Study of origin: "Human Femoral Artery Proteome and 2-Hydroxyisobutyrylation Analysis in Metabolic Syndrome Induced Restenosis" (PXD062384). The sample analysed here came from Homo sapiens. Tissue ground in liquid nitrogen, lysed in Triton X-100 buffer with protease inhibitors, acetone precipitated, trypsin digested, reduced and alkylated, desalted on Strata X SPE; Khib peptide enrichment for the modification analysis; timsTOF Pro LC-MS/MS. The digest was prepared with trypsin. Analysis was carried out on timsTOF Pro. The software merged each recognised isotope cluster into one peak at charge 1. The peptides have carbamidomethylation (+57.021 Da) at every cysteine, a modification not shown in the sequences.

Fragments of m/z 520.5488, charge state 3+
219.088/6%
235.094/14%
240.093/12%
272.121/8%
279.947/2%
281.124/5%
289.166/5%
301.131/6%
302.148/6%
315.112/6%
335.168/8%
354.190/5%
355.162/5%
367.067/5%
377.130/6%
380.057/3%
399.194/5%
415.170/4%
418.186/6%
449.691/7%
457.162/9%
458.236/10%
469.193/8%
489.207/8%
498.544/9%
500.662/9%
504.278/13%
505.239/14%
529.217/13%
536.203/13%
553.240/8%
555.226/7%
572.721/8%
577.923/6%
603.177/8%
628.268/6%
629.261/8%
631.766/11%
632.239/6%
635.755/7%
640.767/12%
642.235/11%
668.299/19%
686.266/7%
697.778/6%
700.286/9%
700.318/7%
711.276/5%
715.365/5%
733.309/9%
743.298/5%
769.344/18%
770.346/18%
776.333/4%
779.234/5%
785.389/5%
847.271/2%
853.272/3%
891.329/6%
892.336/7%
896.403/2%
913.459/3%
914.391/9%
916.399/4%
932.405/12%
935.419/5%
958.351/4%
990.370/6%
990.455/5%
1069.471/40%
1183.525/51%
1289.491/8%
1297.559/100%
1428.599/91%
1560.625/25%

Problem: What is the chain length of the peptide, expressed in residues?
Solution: 13 residues long.

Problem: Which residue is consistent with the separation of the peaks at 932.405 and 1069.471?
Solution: The gap amounts to 137.066; the matching residue is histidine (H) at residue mass 137.059.

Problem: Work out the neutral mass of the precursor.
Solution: The calculation (m/z − 1.00728) × 3 returns 1558.625 Da.

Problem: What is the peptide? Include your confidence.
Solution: MMNGGHYTYSENR
Posterior probability: 99%

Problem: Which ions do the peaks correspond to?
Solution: 235.09 is a2+; 289.17 is y2+; 301.13 is int. HY; 377.13 is b3+; 415.17 is int. GGHY; 505.24 is y4+; 555.23 is y9-NH3++; 640.77 is y11-NH3++; 668.30 is y5+; 769.34 is y6+; 892.34 is b8+; 914.39 is y7-H2O+; 932.41 is y7+; 1069.47 is y8+; 1183.53 is y10+; 1297.56 is y11+; 1428.60 is y12+

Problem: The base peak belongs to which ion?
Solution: m/z 1297.559: y11+, the last 11 residues (NGGHYTYSENR), charge 1+.

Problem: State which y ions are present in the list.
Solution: y2, y4, y5, y6, y7, y8, y10, y11 and y12.

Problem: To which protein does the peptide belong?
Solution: Parkinson disease protein 7 (PARK7, Q99497), residues 133 to 145.

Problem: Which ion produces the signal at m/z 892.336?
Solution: The signal at m/z 892.336 is annotated b8+: the first 8 residues (MMNGGHYT), charge 1+.